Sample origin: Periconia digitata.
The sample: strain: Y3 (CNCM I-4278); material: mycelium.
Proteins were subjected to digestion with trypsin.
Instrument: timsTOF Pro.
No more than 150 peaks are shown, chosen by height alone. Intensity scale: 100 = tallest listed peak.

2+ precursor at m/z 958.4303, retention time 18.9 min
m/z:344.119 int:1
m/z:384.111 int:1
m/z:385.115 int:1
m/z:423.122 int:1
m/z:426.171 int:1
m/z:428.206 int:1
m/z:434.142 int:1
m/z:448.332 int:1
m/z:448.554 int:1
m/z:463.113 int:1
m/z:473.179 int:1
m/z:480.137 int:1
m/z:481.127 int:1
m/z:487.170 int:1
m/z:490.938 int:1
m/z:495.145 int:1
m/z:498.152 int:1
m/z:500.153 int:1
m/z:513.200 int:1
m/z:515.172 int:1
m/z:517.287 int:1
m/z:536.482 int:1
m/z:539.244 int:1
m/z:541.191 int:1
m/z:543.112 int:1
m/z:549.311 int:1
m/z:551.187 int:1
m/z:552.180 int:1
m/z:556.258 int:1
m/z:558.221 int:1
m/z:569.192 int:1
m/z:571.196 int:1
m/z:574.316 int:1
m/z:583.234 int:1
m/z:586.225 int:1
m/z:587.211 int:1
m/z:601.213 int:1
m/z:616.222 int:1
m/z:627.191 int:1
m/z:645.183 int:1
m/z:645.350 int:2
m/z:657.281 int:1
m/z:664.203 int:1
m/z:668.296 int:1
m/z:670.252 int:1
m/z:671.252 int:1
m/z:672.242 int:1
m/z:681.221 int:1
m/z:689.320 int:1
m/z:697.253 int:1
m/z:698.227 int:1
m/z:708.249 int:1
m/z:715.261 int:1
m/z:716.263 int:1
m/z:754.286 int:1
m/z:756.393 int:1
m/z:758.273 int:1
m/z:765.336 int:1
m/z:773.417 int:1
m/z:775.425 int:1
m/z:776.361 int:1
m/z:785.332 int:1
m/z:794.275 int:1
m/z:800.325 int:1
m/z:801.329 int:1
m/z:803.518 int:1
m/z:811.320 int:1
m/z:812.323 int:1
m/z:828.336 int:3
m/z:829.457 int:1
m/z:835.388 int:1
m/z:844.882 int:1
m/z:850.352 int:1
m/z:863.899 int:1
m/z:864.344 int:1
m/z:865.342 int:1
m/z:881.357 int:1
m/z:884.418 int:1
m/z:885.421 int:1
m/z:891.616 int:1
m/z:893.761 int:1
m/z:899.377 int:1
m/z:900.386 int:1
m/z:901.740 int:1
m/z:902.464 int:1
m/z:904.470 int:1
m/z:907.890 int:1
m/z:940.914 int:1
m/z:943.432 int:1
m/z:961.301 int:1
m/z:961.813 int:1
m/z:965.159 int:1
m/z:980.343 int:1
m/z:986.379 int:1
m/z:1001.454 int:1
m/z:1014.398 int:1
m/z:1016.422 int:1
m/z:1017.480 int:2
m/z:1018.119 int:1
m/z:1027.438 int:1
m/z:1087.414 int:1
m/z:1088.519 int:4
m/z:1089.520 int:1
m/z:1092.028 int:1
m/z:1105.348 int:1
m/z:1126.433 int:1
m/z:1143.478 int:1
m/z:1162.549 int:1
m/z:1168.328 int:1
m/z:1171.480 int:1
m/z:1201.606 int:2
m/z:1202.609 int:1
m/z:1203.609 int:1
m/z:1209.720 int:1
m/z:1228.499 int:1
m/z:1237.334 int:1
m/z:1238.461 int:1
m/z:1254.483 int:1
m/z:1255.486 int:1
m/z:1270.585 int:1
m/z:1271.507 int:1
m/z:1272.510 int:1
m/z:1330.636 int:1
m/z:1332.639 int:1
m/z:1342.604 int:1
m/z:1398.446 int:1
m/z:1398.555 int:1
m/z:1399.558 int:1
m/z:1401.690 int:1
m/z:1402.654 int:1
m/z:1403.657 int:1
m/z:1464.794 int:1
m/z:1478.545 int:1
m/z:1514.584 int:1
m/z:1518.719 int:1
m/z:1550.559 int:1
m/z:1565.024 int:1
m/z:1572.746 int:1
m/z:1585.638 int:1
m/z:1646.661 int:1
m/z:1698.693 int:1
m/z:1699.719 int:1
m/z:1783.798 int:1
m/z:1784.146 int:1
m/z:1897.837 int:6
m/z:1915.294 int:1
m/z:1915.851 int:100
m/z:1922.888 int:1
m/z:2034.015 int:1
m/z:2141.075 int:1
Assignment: GGNDGNAELADEQAGDAIAK (confidence 90%)
Precursor error: -4.9 ppm | Intensity explained: 82% | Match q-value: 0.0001 | Source protein: Hyaluronan/mRNA-binding protein domain-containing protein (PDIGIT_LOCUS6114, A0A9W4XIP1) | Protein's organism: Periconia digitata
Fragment assignments: 1915.85 prec, 1088.52 y11, 828.34 b9, 1017.48 y10, 1201.61 y12, 645.35 y7, 773.42 y8, 1572.75 y16, 715.26 b8, 1202.61 y12 13C, 498.15 b6-NH3, 899.38 b10, 902.46 y9, 811.32 b9-NH3, 569.19 b7-NH3, 698.23 b8-NH3, 517.29 y5, 1330.64 y13, 574.32 y6, 1698.69 b18, 384.11 b5-NH3, 1783.80 y18-H2O, 881.36 b10-H2O, 697.25 b8-H2O, 1271.51 b13, 900.39 b10 13C, 385.12 b5-NH3 13C, 1585.64 b17, 586.23 b7, 756.39 y8-NH3, 1014.40 b11, 1401.69 y14, 558.22 a7, 835.39 y17-H2O 2+, 716.26 b8 13C, 1126.43 b12-NH3, 812.32 b9-NH3 13C, 1514.58 b16, 1255.49 b13-NH3 13C, 1089.52 y11 13C, 344.12 b4, 1254.48 b13-NH3, 1272.51 b13 13C, 1203.61 y12 13C2